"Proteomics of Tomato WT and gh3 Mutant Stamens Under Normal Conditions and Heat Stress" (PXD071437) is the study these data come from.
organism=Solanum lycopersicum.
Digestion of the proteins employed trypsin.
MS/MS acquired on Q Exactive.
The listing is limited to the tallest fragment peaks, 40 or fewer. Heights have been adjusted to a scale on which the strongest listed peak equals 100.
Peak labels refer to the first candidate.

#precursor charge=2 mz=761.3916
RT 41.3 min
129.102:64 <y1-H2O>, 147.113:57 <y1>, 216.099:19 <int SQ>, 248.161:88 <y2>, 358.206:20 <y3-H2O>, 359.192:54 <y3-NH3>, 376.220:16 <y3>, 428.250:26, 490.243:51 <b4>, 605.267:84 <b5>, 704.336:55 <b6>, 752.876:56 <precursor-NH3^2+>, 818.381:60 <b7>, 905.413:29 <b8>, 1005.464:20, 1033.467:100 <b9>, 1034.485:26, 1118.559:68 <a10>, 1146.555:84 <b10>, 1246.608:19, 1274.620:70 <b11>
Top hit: RAFDDVNSQLQTK
Estimated probability: 90%
Elemental formula: C64H104N20O23 | Calculated monoisotopic mass: 1520.7583 Da | Share of listed intensity explained: 92% | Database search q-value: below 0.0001 | Order not fixed by the main ion series: R1-D4